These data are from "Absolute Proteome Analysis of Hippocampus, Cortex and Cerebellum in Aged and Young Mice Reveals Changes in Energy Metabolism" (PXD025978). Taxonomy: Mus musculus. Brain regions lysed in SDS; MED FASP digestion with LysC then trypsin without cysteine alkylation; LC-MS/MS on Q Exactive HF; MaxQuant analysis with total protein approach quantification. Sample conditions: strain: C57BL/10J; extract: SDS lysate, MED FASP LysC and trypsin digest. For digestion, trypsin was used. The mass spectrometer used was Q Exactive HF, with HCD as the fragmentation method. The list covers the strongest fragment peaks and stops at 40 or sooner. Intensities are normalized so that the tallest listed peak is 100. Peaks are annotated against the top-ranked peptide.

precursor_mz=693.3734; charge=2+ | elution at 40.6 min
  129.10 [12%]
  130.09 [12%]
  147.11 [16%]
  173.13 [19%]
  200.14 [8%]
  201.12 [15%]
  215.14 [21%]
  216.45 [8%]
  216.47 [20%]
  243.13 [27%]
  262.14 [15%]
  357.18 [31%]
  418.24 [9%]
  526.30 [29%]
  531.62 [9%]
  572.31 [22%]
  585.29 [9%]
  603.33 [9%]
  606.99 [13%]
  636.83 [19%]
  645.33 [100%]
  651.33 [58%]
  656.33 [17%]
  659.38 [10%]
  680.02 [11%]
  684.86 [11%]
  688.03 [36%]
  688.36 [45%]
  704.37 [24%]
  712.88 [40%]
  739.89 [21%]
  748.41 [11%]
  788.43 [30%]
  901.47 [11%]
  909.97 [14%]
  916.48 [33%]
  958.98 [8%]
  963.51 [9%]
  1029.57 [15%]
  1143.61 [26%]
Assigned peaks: 129.10 -> y1-H2O, 130.09 -> y1-NH3, 147.11 -> y1, 215.14 -> a2, 243.13 -> b2, 262.14 -> y2, 357.18 -> b3, 418.24 -> y3, 572.31 -> y9 2+, 636.83 -> y10 2+, 659.38 -> y5, 684.86 -> precursor-NH3 2+, 788.43 -> y6, 916.48 -> y7, 1029.57 -> y8, 1143.61 -> y9
Proposed peptide: IENLQEQLRDK
Estimated probability: 99%
Elemental formula: C58H100N18O21; Theoretical neutral mass: 1384.7310 Da; Mass error: +0.9 ppm; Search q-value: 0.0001; Precursor neutral mass: 1384.732 Da; Order not fixed by the main ion series: Q7-L8